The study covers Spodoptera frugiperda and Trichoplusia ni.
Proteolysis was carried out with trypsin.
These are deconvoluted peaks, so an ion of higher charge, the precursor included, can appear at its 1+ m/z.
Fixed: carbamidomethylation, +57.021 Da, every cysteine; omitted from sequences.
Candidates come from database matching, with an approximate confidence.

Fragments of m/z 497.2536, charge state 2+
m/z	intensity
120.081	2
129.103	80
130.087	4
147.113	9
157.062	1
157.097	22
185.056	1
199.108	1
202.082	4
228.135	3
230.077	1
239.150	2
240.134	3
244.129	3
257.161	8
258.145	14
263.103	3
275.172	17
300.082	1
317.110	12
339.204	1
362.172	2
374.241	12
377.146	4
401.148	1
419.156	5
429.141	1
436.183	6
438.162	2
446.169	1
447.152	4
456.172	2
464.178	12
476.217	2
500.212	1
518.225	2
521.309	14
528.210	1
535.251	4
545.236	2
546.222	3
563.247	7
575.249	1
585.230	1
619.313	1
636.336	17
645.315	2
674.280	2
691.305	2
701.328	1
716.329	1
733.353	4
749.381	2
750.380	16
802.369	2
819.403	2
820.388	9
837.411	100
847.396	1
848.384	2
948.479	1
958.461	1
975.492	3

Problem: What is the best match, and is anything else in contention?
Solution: GVSNDFVQK
Assignment confidence: confident, 99%

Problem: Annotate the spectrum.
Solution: 120.081 = immonium F, 129.103 = a2, 130.087 = y1-NH3, 147.113 = y1, 157.097 = b2, 202.082 = int. SN, 228.135 = int. VQ, 230.077 = int. ND, 244.129 = b3, 257.161 = y2-H2O, 258.145 = y2-NH3, 263.103 = int. DF, 275.172 = y2, 317.110 = int. SND, 362.172 = int. DFV, 374.241 = y3, 377.146 = int. NDF, 456.172 = b5-NH3, 464.178 = int. SNDF, 476.217 = int. NDFV, 521.309 = y4, 619.313 = y5-NH3, 636.336 = y5, 701.328 = b7-H2O, 733.353 = y6-NH3, 750.380 = y6, 819.403 = y7-H2O, 820.388 = y7-NH3, 837.411 = y7, 847.396 = b8